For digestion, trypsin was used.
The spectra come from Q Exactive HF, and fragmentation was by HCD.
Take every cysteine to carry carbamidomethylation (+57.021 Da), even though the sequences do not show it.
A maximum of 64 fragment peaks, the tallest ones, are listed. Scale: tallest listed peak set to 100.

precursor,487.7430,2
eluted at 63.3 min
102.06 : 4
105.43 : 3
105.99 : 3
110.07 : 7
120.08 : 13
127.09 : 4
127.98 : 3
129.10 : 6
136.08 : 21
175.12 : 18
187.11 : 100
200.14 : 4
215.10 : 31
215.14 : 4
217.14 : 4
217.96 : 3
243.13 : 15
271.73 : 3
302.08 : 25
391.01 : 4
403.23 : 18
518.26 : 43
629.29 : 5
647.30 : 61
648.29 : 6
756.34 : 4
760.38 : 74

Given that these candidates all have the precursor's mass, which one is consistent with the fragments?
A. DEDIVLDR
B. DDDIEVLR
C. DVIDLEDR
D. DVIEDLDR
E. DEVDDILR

Answer: D (DVIEDLDR). b and y ions that find a matching peak: 2 for A, 1 for B, 4 for C, 6 for D and 1 for E.

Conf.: 99%
Marked peaks: {"102.06": "Imm-E", "175.12": "y1", "187.11": "a2", "215.10": "b2", "215.14": "internal IE-28", "243.13": "internal IE", "403.23": "y3", "518.26": "y4", "629.29": "y5-18", "647.30": "y5", "760.38": "y6"}